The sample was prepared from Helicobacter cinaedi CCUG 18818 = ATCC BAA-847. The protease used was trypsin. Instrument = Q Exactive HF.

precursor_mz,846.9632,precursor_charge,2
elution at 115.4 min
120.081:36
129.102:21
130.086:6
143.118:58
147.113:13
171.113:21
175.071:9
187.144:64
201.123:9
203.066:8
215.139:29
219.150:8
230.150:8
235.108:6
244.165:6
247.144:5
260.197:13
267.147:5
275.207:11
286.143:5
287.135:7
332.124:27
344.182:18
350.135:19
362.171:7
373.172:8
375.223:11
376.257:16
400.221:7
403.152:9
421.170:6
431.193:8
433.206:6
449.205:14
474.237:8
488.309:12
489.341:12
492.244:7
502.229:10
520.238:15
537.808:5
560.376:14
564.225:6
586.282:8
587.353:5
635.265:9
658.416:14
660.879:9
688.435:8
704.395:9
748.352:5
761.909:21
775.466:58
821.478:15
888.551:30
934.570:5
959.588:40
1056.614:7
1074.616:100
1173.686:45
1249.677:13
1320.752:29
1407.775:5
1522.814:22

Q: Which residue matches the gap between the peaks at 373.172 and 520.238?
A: The difference is 147.066, which corresponds to phenylalanine (F), residue mass 147.068.

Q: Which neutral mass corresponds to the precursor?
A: That works out to 1691.912 Da: (m/z − 1.00728) × 2.

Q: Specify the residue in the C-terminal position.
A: Residue: lysine (K).

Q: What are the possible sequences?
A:
#1 AVN(deam)SFVDAISQALTKK - confident

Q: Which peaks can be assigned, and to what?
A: 147.113 = y1, 275.207 = y2, 376.257 = y3, 489.341 = y4, 560.376 = y5, 688.435 = y6, 775.466 = y7, 888.551 = y8, 959.588 = y9, 1074.616 = y10, 537.808 = y10++, 1173.686 = y11, 1320.752 = y12, 660.879 = y12++, 1407.775 = y13, 704.395 = y13++, 1522.814 = y14, 761.909 = y14++, 171.113 = b2, 286.143 = b3, 373.172 = b4, 520.238 = b5, 129.102 = y1-H2O, 130.086 = y1-NH3, 1056.614 = y10-H2O, 502.229 = b5-H2O, 143.118 = a2, 492.244 = a5, 175.071 = internal-N(deam)S-CO, 187.144 = internal-LT-CO, 201.123 = internal-IS, 203.066 = internal-N(deam)S, 215.139 = internal-LT, 219.150 = internal-FV-CO, 230.150 = internal-TK, 235.108 = internal-SF, 247.144 = internal-FV, 287.135 = internal-SQA, 332.124 = internal-N(deam)SF-H2O, 350.135 = internal-N(deam)SF, 362.171 = internal-FVD, 400.221 = internal-AISQ, 433.206 = internal-FVDA, 449.205 = internal-VN(deam)SF, 120.081 = Imm-F

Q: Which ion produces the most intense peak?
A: The annotation at m/z 1074.616 is y10, which stands for the last 10 residues (DAISQALTKK), charge 1+.

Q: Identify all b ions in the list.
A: b2, b3, b4 and b5.

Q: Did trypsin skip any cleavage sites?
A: 1, on the C-terminal side of K15.